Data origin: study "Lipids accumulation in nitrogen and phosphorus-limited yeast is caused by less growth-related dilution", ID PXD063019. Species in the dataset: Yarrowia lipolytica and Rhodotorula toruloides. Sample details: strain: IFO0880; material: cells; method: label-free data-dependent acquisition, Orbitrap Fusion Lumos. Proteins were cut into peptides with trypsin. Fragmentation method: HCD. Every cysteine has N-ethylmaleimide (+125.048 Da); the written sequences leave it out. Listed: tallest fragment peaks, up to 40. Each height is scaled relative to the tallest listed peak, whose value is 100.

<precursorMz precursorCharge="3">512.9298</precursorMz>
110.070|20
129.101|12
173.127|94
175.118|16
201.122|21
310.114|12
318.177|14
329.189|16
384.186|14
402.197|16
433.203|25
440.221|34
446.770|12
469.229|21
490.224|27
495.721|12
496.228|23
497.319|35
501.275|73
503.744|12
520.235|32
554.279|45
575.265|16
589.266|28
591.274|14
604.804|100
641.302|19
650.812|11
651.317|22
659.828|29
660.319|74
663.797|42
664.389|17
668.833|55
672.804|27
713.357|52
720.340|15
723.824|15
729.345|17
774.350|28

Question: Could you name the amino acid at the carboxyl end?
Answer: Arginine (R)

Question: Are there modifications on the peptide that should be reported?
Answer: No, none to report.

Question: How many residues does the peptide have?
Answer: 15 residues.

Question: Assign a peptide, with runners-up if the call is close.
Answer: SLQTGLSHPDPATGR
Confidence: 99%

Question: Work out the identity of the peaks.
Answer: 175.118 is y1 +R, 501.275 is y5, 713.357 is y7 +PD, 469.229 is y9^2 +SH, 554.279 is y11^2 +GL, 604.804 is y12^2 +T, 668.833 is y13^2 +Q, 201.122 is b2 +SL, 659.828 is y13-18^2, 660.319 is y13-17^2, 173.127 is a2, 110.070 is imm. H

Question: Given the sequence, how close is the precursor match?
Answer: The calculated m/z is 512.9303, so the error is -1.1 ppm.